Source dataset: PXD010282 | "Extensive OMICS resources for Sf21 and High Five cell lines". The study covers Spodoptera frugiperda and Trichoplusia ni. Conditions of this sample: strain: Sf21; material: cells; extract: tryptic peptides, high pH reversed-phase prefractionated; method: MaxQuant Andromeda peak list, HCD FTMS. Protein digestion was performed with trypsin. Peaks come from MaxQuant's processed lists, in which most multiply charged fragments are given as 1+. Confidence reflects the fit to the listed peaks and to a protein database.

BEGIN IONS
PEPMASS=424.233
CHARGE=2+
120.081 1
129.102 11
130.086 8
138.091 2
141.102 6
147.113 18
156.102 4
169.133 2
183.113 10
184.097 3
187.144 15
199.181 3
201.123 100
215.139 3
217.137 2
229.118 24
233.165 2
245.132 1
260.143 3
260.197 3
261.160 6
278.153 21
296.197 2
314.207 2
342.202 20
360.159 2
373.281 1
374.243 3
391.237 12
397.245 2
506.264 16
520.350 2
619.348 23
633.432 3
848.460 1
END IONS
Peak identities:
201.123	a2
229.118	b2
619.348	y5
278.153	y2
342.202	b3
147.113	y1
506.264	y4
391.237	y3
129.102	y1-H2O
130.086	y1-NH3
260.143	y2-H2O
217.137	int(LM-CO)
314.207	a3
360.159	int(DLM)
245.132	int(LM)
Possible identities:
1. DLIDLMK (0.98)
Modified residues: none
Intensity explained: 78%
Backbone bonds with an ion: 5 of 6
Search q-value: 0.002
Order not shown by the fragments: D1-L2